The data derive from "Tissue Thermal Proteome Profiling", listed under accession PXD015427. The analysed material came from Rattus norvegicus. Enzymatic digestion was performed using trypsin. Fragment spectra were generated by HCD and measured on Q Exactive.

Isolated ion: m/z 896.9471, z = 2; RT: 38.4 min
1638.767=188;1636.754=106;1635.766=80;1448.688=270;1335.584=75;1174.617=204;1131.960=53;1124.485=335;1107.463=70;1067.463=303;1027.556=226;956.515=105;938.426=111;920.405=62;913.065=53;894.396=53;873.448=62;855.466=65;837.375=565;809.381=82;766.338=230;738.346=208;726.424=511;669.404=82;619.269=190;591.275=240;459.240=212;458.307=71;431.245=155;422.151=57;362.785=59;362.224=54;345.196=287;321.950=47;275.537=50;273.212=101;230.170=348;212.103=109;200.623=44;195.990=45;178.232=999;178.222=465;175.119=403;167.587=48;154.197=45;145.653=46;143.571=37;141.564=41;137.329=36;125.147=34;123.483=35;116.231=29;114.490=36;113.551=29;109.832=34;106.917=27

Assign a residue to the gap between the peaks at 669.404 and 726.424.
With a residue mass of 57.021, glycine (G) matches the gap of 57.020.

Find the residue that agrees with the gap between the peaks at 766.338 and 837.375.
Difference 71.037, in line with alanine (A) (residue mass 71.037).

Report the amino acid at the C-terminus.
Arginine, R.

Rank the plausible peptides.
(+229.16)-DNC(+57.02)FATEGPNLVAR
Match confidence: confident, 99%

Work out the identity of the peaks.
  837.375 b5
  726.424 y7
  175.119 y1
  230.170 tag ion
  1124.485 b8
  1067.463 b7
  345.196 b1
  591.275 a3
  766.338 b4
  1027.556 y10
  459.240 b2
  738.346 a4
  1174.617 y11
  619.269 b3
  431.245 a2
  938.426 b6
  212.103 internal-PN
  956.515 y9
  669.404 y6
  809.381 a5
  1335.584 b10
  458.307 y4
  1107.463 b8-NH3
  855.466 y8
  920.405 b6-H2O
  422.151 internal-NC(+57.02)F

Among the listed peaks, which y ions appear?
y1, y4, y6, y7, y8, y9, y10 and y11.

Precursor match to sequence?
Computed m/z 896.9461, giving +1.1 ppm error.

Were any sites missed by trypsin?
Count: 0.